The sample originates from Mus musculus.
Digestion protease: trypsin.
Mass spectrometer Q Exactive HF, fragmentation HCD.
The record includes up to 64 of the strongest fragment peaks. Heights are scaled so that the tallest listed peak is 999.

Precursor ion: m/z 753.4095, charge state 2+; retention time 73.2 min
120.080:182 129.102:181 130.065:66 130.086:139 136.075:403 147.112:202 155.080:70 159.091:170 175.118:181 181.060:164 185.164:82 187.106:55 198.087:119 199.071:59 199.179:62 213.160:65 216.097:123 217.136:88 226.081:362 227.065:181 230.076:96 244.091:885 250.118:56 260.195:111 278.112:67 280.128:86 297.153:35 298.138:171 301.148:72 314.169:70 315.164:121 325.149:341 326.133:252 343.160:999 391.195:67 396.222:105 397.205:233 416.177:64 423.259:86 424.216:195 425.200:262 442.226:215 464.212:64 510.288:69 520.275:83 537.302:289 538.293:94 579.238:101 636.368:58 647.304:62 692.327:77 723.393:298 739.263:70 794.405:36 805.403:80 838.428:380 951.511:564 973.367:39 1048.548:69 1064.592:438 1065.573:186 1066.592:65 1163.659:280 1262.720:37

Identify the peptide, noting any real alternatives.
1. QDVVILDSVNYIK 99%

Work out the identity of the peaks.
129.10 = y1-H2O | 130.09 = y1-NH3 | 136.08 = Y immonium | 147.11 = y1 | 185.16 = VI-CO internal | 187.11 = SV internal | 213.16 = VI internal | 216.10 = a2 | 226.08 = b2-H2O | 227.07 = b2-NH3 | 244.09 = b2 | 250.12 = NY-CO internal | 260.20 = y2 | 278.11 = NY internal | 301.15 = SVN internal | 314.17 = DVV internal | 315.16 = a3 | 325.15 = b3-H2O | 326.13 = b3-NH3 | 343.16 = b3 | 391.20 = NYI internal | 416.18 = DSVN internal | 423.26 = y3 | 424.22 = b4-H2O | 425.20 = b4-NH3 | 442.23 = b4 | 464.21 = SVNY internal | 520.28 = y4-NH3 | 537.30 = y4 | 636.37 = y5 | 723.39 = y6 | 838.43 = y7 | 951.51 = y8 | 1064.59 = y9 | 1163.66 = y10 | 1262.72 = y11